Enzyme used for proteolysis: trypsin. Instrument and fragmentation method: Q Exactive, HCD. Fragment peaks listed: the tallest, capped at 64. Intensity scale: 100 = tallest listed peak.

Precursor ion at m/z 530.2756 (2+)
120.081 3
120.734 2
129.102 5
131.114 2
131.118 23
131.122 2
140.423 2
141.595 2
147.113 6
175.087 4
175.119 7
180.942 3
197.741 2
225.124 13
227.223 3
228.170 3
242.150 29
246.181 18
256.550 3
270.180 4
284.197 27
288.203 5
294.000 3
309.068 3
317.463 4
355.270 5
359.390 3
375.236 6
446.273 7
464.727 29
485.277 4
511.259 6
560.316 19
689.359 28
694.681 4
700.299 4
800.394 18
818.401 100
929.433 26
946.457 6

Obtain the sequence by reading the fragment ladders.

Precursor at m/z 530.2756 and 2+, hence neutral mass 1058.537 Da.

y fragments, read from the C-terminus, starting with one water and one proton (19.018):
y1 175.119: +156.101 = R
y2 288.203: +113.084 = L/I
y3 375.236: +87.033 = S
y4 446.273: +71.037 = A
y5 560.316: +114.043 = N
y6 689.359: +129.043 = E
y7 818.401: +129.042 = E
y8 946.457: +128.056 = Q
Delta mass, final y ion to intact peptide (MH+): 113.09 = L/I

Peptide matched to the spectrum: LQEENASLR, computed mass 1058.536 Da. Telling L from I takes more than these masses.

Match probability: 0.99
Fragment assignments:
175.12,y1
225.12,b2-NH3
242.15,b2
288.20,y2
375.24,y3
446.27,y4
464.73,y8-H2O^2
560.32,y5
689.36,y6
800.39,y7-H2O
818.40,y7
929.43,y8-NH3
946.46,y8